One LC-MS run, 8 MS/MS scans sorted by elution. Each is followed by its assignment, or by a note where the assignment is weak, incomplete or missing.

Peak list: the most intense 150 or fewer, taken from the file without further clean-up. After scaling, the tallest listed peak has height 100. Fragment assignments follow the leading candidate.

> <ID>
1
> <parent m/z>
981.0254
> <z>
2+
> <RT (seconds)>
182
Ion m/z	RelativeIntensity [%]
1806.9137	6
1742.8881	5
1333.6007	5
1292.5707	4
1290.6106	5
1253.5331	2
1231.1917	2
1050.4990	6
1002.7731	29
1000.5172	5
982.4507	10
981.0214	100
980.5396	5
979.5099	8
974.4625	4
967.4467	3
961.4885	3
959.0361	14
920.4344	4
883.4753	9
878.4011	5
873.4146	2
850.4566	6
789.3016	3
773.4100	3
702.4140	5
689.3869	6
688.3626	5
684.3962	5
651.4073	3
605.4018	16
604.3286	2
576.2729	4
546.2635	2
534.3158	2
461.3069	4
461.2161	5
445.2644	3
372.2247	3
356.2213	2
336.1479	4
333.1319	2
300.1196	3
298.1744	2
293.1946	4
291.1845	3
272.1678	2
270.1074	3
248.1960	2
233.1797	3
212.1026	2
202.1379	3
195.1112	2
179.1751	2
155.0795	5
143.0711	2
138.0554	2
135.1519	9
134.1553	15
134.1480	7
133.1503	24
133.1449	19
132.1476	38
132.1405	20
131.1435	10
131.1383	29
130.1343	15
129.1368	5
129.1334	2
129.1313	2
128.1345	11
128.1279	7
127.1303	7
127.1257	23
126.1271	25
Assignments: reporter ion (126.13), reporter ion (127.13), reporter ion (127.13), reporter ion (128.13), reporter ion (128.13), reporter ion (129.13), reporter ion (129.13), reporter ion (129.14), reporter ion (130.13), reporter ion (131.14), reporter ion (131.14), reporter ion (132.14), reporter ion (132.15), reporter ion (133.14), reporter ion (133.15), reporter ion (134.15), reporter ion (134.16), reporter ion (135.15), b2 (534.32), y3 (605.40), y4-H2O (702.41), b5 (850.46), y5 (883.48), b6-H2O (961.49), precursor^2 (981.02)
Candidate peptides:
#1 [TMTpro]-QTQTSEVYDGPK[TMTpro] (0.50)

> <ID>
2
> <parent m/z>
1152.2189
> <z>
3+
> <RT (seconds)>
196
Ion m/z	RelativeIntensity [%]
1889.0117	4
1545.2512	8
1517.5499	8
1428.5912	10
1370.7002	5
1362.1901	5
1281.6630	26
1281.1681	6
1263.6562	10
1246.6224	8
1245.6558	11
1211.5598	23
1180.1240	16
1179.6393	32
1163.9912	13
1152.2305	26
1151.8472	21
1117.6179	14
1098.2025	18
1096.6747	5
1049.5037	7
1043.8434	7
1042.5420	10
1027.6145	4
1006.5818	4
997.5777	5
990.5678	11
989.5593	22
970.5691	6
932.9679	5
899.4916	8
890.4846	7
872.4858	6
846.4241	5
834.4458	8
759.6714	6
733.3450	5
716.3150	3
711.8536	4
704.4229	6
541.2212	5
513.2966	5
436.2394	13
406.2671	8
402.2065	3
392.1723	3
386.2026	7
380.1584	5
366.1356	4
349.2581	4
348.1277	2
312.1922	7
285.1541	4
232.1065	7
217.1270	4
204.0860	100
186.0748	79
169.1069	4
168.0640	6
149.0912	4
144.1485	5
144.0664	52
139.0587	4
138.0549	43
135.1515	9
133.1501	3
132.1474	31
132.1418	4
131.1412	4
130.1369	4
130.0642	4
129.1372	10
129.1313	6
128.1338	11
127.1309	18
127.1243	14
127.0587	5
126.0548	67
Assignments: none
Candidate peptides: no reliable match

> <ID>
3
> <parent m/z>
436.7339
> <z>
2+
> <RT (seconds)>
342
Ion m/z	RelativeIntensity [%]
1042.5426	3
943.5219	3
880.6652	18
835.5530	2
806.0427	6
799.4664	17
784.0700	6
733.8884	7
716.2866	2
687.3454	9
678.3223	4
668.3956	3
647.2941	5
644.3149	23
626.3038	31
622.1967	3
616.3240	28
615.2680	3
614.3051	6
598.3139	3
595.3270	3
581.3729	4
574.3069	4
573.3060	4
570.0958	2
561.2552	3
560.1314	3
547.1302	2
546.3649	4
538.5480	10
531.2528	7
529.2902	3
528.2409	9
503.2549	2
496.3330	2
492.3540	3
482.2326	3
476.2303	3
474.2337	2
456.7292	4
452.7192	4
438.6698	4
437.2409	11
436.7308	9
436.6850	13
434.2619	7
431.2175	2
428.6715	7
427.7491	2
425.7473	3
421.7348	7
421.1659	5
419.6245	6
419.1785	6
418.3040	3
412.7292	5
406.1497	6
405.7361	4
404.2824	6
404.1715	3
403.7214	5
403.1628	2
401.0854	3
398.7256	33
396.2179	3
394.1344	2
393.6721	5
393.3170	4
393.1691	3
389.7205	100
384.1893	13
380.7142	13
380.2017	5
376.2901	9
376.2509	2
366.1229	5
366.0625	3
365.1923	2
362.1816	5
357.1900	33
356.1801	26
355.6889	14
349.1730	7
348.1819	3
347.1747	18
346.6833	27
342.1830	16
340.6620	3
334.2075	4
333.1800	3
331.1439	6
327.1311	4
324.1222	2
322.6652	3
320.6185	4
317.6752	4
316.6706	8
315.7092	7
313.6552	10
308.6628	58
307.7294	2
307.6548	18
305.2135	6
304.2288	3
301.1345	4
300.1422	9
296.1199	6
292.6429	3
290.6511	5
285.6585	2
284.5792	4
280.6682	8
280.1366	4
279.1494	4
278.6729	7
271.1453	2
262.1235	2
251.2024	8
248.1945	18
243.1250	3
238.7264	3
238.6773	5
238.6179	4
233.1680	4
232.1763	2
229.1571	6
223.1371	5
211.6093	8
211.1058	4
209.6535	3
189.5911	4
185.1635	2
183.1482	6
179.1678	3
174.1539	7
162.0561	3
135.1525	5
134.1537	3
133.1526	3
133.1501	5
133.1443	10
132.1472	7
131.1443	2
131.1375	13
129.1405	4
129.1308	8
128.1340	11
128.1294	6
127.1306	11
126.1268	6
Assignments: none
Candidate peptides: not identified

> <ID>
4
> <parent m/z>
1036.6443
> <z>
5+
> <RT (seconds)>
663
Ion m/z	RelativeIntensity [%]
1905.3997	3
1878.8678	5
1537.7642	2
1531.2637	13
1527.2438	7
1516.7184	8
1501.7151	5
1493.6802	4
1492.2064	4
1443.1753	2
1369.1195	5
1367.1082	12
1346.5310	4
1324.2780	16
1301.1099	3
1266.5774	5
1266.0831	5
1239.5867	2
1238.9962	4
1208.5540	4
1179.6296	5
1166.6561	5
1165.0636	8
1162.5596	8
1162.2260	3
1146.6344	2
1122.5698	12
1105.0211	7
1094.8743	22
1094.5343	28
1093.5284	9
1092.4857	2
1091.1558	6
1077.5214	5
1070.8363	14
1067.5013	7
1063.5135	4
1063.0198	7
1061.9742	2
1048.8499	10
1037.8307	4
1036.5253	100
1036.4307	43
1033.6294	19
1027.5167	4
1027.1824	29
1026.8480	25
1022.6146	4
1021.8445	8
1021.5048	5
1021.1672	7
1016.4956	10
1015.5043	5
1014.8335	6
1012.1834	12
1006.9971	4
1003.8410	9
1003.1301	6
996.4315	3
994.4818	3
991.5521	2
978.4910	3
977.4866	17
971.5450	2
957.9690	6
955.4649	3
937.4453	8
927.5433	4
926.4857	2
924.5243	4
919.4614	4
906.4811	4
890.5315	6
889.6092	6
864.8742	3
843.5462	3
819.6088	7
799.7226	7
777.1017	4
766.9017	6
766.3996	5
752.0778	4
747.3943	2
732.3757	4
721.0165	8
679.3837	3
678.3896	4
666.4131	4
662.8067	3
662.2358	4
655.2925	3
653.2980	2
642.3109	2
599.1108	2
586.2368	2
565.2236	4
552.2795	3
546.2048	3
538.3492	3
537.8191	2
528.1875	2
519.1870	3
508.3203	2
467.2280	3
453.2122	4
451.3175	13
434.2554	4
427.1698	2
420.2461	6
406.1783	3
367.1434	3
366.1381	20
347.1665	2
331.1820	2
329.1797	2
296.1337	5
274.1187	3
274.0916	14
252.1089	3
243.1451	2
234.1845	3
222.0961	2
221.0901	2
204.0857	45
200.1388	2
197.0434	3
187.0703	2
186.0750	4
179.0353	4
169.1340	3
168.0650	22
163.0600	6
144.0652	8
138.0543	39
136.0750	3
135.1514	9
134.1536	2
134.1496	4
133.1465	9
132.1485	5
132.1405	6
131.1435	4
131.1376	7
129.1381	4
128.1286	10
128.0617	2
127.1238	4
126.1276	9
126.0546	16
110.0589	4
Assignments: none
Candidate peptides: unassigned

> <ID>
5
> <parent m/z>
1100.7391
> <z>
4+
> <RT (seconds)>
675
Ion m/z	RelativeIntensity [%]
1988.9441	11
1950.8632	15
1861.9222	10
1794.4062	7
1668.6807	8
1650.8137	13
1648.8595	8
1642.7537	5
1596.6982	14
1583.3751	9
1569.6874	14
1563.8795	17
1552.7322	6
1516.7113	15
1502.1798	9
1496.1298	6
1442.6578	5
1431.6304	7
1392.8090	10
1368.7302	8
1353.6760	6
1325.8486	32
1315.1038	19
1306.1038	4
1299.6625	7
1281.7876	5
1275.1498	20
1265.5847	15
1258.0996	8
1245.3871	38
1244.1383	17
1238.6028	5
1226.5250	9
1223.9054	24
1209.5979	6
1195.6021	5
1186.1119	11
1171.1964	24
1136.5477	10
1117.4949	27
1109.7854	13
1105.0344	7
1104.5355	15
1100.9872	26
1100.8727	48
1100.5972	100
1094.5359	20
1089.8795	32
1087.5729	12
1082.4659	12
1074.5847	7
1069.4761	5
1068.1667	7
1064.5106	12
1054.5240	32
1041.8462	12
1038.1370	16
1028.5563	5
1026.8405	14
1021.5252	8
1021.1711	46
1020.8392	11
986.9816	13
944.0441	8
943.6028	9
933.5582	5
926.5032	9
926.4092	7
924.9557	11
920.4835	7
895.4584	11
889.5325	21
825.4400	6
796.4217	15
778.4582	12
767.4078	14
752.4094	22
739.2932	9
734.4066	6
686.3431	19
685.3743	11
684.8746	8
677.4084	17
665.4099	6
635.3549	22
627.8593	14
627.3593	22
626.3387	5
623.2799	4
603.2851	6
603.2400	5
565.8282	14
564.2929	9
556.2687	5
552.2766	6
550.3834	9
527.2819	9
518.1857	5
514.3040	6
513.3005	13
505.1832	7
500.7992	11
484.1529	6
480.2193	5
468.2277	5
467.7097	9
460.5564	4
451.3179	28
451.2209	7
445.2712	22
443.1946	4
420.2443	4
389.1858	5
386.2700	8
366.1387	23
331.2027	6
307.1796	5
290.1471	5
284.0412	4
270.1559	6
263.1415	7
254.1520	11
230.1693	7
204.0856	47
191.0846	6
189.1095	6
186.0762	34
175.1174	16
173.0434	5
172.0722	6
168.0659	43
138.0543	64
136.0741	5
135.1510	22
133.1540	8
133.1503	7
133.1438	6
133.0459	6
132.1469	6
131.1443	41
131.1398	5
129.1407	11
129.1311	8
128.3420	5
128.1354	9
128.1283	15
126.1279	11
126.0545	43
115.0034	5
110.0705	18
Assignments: none
Candidate peptides: unidentified

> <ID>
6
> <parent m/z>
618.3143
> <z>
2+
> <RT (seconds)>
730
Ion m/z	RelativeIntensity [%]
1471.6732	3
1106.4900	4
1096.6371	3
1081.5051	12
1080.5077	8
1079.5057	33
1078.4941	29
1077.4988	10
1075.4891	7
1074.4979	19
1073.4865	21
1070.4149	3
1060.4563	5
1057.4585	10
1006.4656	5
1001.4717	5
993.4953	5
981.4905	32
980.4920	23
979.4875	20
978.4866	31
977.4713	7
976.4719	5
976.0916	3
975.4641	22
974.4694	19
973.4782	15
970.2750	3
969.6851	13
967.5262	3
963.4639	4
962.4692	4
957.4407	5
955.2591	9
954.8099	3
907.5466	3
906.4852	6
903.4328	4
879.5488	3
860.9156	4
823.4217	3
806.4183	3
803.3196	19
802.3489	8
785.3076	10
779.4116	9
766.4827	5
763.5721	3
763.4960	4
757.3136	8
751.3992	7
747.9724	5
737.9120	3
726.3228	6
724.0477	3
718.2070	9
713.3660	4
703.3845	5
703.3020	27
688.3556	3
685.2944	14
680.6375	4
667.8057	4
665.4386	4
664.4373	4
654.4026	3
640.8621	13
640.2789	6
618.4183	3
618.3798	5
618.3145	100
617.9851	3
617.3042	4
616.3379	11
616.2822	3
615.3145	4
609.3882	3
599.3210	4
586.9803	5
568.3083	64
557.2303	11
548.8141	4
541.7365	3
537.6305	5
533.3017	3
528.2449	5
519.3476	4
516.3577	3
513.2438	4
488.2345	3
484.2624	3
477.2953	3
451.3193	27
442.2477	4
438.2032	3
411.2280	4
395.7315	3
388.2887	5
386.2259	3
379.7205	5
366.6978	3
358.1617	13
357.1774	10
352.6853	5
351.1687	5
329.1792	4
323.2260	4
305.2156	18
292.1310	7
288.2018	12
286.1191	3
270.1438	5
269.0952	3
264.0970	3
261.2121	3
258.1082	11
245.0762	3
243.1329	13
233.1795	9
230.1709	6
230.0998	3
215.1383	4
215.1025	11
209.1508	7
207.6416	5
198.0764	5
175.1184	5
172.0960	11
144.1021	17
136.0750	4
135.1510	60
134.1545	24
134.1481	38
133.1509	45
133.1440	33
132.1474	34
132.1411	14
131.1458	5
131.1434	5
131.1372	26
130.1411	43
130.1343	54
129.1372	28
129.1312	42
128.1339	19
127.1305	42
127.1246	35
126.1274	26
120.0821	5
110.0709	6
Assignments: none
Candidate peptides: unknown

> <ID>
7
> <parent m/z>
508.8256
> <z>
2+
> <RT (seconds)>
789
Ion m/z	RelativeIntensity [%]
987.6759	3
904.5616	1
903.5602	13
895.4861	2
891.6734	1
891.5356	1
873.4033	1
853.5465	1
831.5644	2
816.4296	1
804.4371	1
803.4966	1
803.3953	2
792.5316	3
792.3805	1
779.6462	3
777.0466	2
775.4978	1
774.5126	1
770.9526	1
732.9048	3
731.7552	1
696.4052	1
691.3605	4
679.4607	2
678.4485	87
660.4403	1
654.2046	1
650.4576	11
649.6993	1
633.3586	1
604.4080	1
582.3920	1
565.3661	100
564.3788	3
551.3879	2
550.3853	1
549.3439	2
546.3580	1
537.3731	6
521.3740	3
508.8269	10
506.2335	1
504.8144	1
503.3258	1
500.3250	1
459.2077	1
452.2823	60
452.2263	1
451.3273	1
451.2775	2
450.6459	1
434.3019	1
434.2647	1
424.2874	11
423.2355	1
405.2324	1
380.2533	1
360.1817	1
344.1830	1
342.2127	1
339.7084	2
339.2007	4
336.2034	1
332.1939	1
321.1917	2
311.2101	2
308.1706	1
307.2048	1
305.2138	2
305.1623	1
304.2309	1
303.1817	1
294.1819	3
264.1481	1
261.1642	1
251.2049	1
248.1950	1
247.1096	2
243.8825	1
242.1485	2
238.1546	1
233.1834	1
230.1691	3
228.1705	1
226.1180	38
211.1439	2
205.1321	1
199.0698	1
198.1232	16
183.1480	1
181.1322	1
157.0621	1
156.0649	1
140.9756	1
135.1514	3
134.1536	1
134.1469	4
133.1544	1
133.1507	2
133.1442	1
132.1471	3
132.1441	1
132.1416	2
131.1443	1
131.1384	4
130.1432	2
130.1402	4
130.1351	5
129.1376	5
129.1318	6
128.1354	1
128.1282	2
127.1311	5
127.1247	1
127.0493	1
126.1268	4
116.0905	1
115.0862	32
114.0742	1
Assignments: none
Candidate peptides: unknown

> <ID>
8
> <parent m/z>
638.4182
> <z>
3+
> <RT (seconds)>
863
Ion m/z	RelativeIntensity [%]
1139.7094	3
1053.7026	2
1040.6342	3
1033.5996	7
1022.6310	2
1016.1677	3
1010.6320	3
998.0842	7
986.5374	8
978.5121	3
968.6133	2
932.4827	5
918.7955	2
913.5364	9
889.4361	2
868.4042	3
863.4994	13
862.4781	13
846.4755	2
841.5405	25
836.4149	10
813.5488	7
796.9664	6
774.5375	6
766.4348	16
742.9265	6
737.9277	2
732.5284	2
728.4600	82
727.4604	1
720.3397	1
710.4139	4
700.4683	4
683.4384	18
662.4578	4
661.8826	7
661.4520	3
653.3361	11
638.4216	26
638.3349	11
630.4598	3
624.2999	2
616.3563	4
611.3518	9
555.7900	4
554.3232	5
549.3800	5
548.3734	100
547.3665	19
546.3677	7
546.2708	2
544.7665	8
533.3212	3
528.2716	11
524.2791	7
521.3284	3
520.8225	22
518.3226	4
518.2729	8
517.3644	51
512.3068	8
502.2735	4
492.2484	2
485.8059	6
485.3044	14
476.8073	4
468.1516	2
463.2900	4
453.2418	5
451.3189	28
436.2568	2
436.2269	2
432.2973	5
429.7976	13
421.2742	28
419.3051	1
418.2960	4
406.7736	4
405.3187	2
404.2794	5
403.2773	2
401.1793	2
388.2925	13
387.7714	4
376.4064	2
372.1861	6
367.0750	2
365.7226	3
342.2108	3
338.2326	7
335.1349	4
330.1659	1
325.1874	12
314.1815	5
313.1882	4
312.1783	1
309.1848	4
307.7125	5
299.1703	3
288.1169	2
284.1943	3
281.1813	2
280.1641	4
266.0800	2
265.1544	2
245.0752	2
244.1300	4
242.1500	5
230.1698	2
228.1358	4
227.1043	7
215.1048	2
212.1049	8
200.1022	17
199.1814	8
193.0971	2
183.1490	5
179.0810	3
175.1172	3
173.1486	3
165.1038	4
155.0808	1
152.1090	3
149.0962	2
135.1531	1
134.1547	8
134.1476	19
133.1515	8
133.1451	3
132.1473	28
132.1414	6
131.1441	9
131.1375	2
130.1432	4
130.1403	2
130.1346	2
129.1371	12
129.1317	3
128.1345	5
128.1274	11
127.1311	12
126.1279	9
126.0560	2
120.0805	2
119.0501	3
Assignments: reporter ion (126.13), reporter ion (127.13), reporter ion (128.13), reporter ion (128.13), reporter ion (129.13), reporter ion (129.14), reporter ion (130.13), reporter ion (130.14), reporter ion (130.14), reporter ion (131.14), reporter ion (131.14), reporter ion (132.14), reporter ion (132.15), reporter ion (133.15), reporter ion (133.15), reporter ion (134.15), reporter ion (134.15), reporter ion (135.15), y4^2 (387.77), y1 (451.32), b3^2 (485.30), b3^2 iso1 (485.81), y2 (548.37), y2 iso1 (549.38), precursor^3 (638.42), y3 (661.45), b6^2 (683.44), y4 (774.54), b4 (1139.71)
Candidate peptides:
#1 [TMTpro]-TMK[TMTpro]K[Acetyl]LLPK[TMTpro] (0.50)

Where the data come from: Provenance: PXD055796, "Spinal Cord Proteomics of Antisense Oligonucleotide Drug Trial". Organism of origin: Homo sapiens. The sample: run type: fraction series; material: spinal cord tissue; extract: high-pH reversed-phase peptide fraction; fraction: 56. Digested with trypsin. The spectra come from Orbitrap Astral, and fragmentation was by HCD.